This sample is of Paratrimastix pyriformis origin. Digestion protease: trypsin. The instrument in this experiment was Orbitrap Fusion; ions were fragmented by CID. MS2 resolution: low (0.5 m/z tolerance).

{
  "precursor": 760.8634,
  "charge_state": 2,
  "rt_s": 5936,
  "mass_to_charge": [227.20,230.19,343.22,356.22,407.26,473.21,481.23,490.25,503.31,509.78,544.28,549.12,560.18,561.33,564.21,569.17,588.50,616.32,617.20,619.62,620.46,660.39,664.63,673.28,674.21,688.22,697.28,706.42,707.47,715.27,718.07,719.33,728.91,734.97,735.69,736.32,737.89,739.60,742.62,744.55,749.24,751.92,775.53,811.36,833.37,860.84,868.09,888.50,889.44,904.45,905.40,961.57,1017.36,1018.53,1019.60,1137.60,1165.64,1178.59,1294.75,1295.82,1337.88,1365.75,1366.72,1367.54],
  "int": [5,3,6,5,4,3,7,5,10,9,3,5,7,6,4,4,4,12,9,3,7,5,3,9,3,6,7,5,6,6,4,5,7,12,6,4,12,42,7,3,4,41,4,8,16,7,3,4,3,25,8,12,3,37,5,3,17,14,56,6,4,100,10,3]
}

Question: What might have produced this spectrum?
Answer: [TMT6plex]-IC[Carbamidomethyl]IGC[Carbamidomethyl]AGGFEAH
Confidence in the match: 0.99
Other possibilities: none in contention

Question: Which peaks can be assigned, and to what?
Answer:
* 227.20 = y2
* 356.22 = y3
* 560.18 = y5
* 688.22 = y7
* 509.78 = y10++
* 1178.59 = y11
* 343.22 = b1
* 616.32 = b3
* 673.28 = b4
* 833.37 = b5
* 904.45 = b6
* 961.57 = b7
* 1165.64 = b9
* 1294.75 = b10
* 1365.75 = b11
* 588.50 = a3
* 1137.60 = a9
* 503.31 = b2 or y4
* 1018.53 = y10 or b8
* 751.92 = p-H2O++
* 674.21 = b4 13C
* 1295.82 = b10 13C
* 1366.72 = b11 13C

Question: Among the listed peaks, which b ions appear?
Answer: b1, b3, b4, b5, b6, b7, b9, b10 and b11.